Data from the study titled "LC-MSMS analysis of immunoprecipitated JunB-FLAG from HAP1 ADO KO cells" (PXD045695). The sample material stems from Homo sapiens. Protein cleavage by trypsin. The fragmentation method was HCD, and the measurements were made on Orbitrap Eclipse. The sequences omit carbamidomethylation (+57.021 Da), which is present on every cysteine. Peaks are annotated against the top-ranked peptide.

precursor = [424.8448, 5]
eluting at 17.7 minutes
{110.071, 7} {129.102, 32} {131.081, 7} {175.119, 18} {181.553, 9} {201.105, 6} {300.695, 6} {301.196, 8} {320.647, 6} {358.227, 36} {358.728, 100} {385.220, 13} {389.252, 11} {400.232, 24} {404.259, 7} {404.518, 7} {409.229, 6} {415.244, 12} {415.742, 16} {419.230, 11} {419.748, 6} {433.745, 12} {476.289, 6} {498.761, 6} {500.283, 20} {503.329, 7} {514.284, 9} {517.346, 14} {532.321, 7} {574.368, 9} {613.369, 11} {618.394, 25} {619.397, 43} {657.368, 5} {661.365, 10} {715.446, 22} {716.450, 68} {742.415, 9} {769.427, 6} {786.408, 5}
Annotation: 131.081 -> a2, 175.119 -> y1, 385.220 -> b8^2+, 400.232 -> y3, 433.745 -> b9^2+, 498.761 -> y8-NH3^2+, 657.368 -> y5, 769.427 -> b8, 786.408 -> y6
Hits:
1. SAKRPSAAPIKQVEEKPQR [probable]
Mods: none
Mass error: +0.7 ppm
Backbone bonds with an ion: 6 of 18
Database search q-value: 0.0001
From protein: Cytoskeleton-associated protein 5 (CKAP5, Q14008)
Position in protein: 1423-1441
Neutral mass: 2119.188 Da
Residues the ladder does not order: S1-A8, I10-V13, E15-K16, P17-Q18
Likely also present: MPTKTLR, charge 2, m/z 423.75; its peaks: 389.252 -> y3, 517.346 -> y4, 618.394 -> y5, 715.446 -> y6